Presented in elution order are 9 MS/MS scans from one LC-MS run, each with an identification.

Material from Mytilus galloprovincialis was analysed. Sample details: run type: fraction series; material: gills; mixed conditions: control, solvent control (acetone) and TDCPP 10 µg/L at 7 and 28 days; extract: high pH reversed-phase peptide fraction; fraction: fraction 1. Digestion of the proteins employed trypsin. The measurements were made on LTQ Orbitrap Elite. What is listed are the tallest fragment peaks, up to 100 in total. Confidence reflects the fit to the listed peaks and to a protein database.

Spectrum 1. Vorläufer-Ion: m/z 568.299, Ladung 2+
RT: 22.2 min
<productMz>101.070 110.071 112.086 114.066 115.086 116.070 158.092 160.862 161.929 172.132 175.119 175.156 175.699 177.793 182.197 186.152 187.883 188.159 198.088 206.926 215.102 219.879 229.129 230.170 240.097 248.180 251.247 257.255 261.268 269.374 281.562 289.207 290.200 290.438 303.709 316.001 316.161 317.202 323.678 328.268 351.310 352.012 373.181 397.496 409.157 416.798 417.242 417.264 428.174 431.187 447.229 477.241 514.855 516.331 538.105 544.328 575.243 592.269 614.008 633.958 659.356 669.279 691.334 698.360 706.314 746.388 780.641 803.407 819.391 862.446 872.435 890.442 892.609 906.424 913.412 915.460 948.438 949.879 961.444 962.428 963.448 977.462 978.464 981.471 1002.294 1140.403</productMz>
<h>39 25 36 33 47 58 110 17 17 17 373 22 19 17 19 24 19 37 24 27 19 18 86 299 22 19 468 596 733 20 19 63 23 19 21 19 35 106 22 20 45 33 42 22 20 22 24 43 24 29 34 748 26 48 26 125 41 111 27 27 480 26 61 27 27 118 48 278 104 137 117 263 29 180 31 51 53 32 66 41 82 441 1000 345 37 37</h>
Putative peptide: [+229.1629]-SQVDSGSAR
Certainty: 0.99
Not ruled out: none
Calculated mass: 1134.5832 Da
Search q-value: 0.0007
Precursor neutral mass: 1134.583 Da
Matched peaks:
y5+	477.241
b4+	659.356
y1+	175.119
intact tag	230.170
b6+	803.407
b7+	890.442
a7+	862.446
b3+	544.328
b5+	746.388
b7-H2O+	872.435
y6+	592.269
y1-NH3+	158.092
b1+	317.202
y8+	819.391
y2-NH3+	229.129
a1+	289.207
y7+	691.334
a3+	516.331
a2+	417.264
y4-NH3+	373.181
y6-NH3+	575.243
imm Q	101.070
imm R-NH3	112.086
y3-NH3+	316.161

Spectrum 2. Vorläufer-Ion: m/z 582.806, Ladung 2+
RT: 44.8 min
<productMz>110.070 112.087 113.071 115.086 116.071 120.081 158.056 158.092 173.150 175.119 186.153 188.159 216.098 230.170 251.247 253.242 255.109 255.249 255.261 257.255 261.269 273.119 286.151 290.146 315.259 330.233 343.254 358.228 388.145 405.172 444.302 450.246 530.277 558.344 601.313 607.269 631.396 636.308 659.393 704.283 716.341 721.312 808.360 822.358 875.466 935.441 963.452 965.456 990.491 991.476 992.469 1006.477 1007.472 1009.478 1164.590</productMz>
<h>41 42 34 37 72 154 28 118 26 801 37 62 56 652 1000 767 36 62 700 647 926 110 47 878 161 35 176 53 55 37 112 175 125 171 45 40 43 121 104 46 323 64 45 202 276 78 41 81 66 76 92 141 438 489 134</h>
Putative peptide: [+229.1629]-LTNTTDDR
Certainty: 0.99
Not ruled out: none
Calculated mass: 1163.5985 Da
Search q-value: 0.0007
Precursor neutral mass: 1163.597 Da
Matched peaks:
y2+	290.146
y1+	175.119
intact tag	230.170
b6+	875.466
y7+	822.358
b1+	343.254
b3+	558.344
a1+	315.259
y1-NH3+	158.092
b2+	444.302
y2-NH3+	273.119
b4+	659.393
b7+	990.491
y6+	721.312
y3-NH3+	388.145
y6-NH3+	704.283
a4+	631.396
imm R-NH3	112.087
y5+	607.269
y3+	405.172
Probable second peptide in the scan: [+229.1629]-QGDADFQR (2+, m/z 583.29): y3+ 450.246, b3+ 530.277, b4+ 601.313, y5+ 636.308, b5+ 716.341, y7+ 808.360

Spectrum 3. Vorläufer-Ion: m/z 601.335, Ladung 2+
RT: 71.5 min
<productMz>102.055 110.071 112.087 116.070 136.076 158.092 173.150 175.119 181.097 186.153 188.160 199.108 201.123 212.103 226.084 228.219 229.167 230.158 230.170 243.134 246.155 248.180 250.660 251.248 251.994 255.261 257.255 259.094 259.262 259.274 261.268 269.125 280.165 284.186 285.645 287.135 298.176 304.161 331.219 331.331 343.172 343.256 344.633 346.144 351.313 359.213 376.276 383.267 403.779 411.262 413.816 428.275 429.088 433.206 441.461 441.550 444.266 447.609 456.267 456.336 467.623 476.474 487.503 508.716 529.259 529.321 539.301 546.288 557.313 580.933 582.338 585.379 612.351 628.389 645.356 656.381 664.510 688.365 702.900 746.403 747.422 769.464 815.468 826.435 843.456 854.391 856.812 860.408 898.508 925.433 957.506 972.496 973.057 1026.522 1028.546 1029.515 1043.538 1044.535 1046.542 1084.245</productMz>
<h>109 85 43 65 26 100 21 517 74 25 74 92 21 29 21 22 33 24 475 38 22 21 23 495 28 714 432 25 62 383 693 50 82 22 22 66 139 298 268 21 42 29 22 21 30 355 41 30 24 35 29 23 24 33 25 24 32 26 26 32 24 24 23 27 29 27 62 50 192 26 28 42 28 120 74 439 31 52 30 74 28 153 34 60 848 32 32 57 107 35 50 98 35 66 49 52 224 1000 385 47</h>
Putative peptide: [+229.1629]-EPTVIEER
Certainty: 0.99
Not ruled out: none
Calculated mass: 1200.6553 Da
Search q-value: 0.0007
Precursor neutral mass: 1200.655 Da
Matched peaks:
y7+	843.456
y1+	175.119
intact tag	230.170
b4+	656.381
b1+	359.213
y2+	304.161
a1+	331.219
b3+	557.313
b5+	769.464
int PTV	298.176
a4+	628.389
imm E	102.055
b6+	898.508
y1-NH3+	158.092
int PTV-H2O	280.165
y5+	645.356
y6+	746.403
y2-NH3+	287.135
b3-H2O+	539.301
y7-NH3+	826.435
y4+	546.288
imm R-NH3	112.087
int PTVI	411.262
y3+	433.206
y4-NH3+	529.259
a3+	529.321
b2+	456.267
a2+	428.275

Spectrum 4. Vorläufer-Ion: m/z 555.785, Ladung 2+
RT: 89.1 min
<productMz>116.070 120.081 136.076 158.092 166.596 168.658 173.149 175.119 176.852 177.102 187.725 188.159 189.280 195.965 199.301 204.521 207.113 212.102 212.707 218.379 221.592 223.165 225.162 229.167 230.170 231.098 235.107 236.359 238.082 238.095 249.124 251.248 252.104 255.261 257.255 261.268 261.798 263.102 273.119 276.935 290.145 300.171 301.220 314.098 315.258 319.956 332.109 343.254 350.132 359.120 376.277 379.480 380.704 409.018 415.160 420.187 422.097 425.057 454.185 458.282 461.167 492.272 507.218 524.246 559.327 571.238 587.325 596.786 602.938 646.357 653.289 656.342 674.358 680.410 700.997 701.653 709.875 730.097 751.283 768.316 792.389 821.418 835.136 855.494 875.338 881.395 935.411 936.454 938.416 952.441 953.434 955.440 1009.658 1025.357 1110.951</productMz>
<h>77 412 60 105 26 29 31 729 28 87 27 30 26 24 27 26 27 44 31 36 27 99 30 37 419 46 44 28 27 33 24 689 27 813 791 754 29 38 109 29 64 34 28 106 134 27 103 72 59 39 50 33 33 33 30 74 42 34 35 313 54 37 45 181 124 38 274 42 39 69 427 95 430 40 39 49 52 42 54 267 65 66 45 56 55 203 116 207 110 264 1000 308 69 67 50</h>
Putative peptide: [+229.1629]-IDESFDR
Certainty: 0.95
Not ruled out: none
Calculated mass: 1109.5556 Da
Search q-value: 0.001
Precursor neutral mass: 1109.555 Da
Matched peaks:
y1+	175.119
b4+	674.358
y5+	653.289
intact tag	230.170
imm F	120.081
b2+	458.282
b3+	587.325
y6+	768.316
b6+	936.454
y4+	524.246
a1+	315.258
a3+	559.327
y2-NH3+	273.119
int DES-H2O	314.098
y1-NH3+	158.092
int DES	332.109
b4-H2O+	656.342
y3-NH3+	420.187
b1+	343.254
a4+	646.357
b5+	821.418
y2+	290.145
int SFD	350.132
y6-NH3+	751.283
y4-NH3+	507.218

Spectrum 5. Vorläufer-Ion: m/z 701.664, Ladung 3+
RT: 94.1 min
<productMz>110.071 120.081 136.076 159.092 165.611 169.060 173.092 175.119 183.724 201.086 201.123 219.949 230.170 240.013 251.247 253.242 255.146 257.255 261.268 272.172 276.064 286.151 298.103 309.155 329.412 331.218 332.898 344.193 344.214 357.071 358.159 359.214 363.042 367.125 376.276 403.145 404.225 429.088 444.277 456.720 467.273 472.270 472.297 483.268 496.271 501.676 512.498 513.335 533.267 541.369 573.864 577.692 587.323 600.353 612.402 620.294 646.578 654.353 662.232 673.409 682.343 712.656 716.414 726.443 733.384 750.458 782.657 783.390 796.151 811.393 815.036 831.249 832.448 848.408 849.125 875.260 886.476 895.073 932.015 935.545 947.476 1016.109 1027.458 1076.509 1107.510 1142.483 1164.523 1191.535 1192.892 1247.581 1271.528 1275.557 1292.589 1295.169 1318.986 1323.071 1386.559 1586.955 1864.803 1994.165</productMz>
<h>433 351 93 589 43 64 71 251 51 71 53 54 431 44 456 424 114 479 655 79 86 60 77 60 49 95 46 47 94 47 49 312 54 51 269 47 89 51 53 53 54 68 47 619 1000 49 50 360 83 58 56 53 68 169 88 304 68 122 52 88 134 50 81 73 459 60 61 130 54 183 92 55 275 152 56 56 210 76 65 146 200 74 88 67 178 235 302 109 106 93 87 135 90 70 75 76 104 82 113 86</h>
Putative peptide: [+229.1629]-EHWEQGC[+57.0215]DVLSETQR
Certainty: 0.99
Not ruled out: none
Calculated mass: 2101.9690 Da
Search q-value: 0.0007
Precursor neutral mass: 2101.970 Da
Matched peaks:
b2+	496.271
imm W	159.092
y6+	733.384
imm H	110.071
intact tag	230.170
b1+	359.214
y5+	620.294
y10+	1164.523
y7+	832.448
y1+	175.119
y8+	947.476
b4+	811.393
y9+	1107.510
y11-NH3+	1275.557
b3+	682.343
a3+	654.353
a1+	331.218
y11+	1292.589
y3+	404.225
b8+	1271.528
y4+	533.267
y2-NH3+	286.151
Probable second peptide in the scan: [+229.1629]-NQNDFLDDEYHPNPR (3+, m/z 701.66): y2+ 272.172, b2+ 472.270, y4+ 483.268, y6+ 783.390, b5+ 848.408, y8+ 1027.458, y9+ 1142.483

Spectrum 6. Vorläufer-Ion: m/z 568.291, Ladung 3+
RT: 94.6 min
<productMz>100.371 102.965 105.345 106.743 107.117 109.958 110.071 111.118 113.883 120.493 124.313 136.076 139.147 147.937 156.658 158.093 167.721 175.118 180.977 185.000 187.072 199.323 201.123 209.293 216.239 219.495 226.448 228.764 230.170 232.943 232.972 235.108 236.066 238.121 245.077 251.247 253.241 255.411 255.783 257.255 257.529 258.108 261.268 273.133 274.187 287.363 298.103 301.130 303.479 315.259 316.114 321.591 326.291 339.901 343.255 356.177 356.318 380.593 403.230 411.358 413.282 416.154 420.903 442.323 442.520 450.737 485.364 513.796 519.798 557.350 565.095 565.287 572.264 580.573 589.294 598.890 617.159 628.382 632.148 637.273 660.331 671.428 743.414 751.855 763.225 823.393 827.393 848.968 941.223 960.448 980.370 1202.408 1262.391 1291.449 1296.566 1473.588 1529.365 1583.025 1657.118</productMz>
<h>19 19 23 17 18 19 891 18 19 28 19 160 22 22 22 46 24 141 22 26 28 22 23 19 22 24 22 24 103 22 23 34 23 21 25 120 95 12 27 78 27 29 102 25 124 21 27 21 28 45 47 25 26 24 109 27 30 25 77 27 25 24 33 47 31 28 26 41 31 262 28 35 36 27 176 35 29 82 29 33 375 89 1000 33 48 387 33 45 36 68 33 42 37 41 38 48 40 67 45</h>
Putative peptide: [+229.1629]-LVDADHYAADEVR
Certainty: 0.99
Not ruled out: none
Calculated mass: 1701.8525 Da
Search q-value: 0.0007
Precursor neutral mass: 1701.851 Da
Matched peaks:
b5+	743.414
imm H	110.071
y7+	823.393
y6+	660.331
b3+	557.350
y5+	589.294
imm Y	136.076
y1+	175.118
y2+	274.187
b1+	343.255
intact tag	230.170
b4+	628.382
y3+	403.230
y8+	960.448
int ADE	316.114
b2+	442.323
y1-NH3+	158.093
a1+	315.259
y5-NH3+	572.264
int YA	235.108
int AAD	258.108
int DA	187.072
int ADE-H2O	298.103
int HY-CO	273.133
int DE	245.077
int DHY	416.154
int HY	301.130

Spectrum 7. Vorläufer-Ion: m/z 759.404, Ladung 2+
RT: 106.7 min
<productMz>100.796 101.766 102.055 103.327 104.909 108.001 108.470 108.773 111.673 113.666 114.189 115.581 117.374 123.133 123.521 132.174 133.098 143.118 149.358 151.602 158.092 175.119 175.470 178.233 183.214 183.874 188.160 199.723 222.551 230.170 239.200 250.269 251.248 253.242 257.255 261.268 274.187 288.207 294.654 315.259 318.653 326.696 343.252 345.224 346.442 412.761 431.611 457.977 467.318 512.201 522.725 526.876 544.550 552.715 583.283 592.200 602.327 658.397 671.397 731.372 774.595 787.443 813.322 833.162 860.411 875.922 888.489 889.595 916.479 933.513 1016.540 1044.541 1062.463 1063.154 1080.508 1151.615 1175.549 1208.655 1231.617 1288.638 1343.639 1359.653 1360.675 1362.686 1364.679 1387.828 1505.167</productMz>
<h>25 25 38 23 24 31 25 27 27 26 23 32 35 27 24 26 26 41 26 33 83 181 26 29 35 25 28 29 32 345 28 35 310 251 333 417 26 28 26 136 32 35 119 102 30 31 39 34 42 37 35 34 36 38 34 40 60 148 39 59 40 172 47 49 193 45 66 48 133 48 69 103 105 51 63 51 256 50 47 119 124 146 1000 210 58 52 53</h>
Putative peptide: [+229.1629]-ILSDEEQEGLR
Certainty: 0.99
Not ruled out: none
Calculated mass: 1516.7936 Da
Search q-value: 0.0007
Precursor neutral mass: 1516.793 Da
Matched peaks:
intact tag	230.170
y10+	1175.549
y7+	860.411
y1+	175.119
b5+	787.443
b4+	658.397
a1+	315.259
b6+	916.479
b1+	343.252
y9+	1062.463
b7+	1044.541
y3+	345.224
y1-NH3+	158.092
a7+	1016.540
a6+	888.489
y5+	602.327
y6+	731.372
imm E	102.055
y9-H2O++	522.725
y2+	288.207

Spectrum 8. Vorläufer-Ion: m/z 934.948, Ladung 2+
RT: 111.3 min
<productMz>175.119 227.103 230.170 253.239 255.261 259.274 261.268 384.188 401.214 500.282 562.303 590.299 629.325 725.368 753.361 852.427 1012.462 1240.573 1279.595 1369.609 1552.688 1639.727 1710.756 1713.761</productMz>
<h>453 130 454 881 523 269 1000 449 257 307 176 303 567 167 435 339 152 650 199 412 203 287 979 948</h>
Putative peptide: [+229.1629]-SGSEYVC[+57.0215]IDEVPER
Certainty: 0.99
Not ruled out: none
Calculated mass: 1867.8825 Da
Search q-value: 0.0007
Precursor neutral mass: 1867.881 Da
Matched peaks:
b9+	1240.573
y5+	629.325
intact tag	230.170
y1+	175.119
y3-NH3+	384.188
b5+	753.361
b10+	1369.609
b6+	852.427
y4+	500.282
b4+	590.299
y3+	401.214
y13+	1552.688
y10+	1279.595
a4+	562.303
a5+	725.368
b7+	1012.462
int PE	227.103

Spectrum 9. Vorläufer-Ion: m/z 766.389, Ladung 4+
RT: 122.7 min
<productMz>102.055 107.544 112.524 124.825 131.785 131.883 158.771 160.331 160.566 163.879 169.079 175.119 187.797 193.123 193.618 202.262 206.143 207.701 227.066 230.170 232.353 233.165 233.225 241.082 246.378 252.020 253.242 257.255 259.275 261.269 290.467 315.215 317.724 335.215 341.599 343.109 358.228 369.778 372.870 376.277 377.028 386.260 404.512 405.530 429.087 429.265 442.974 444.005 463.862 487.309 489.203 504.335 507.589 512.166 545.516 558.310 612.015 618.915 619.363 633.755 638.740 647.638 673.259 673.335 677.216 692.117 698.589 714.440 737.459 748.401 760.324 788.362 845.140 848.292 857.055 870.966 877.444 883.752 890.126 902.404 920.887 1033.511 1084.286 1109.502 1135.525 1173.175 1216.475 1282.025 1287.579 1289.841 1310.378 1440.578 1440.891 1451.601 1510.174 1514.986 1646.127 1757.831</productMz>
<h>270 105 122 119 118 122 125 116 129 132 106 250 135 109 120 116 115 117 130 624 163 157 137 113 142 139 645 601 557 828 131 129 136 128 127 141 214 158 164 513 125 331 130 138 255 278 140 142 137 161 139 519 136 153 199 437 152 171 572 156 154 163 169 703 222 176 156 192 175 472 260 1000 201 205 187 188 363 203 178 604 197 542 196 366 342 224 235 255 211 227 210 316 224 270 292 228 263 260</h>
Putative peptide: [+229.1629]-QAEDDNQALK[+229.1629]DQLEEEEDQK[+229.1629]
Certainty: 0.99
Not ruled out: none
Calculated mass: 3061.5296 Da
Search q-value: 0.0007
Precursor neutral mass: 3061.527 Da
Matched peaks:
b5+	788.362
b4+	673.335
intact tag	230.170
b6+	902.404
y3+	619.363
y2+	504.335
y1+	376.277
y4+	748.401
b3+	558.310
y5+	877.444
y7+	1135.525
b2+	429.265
imm E	102.055
b1+	358.228
y2-NH3+	487.309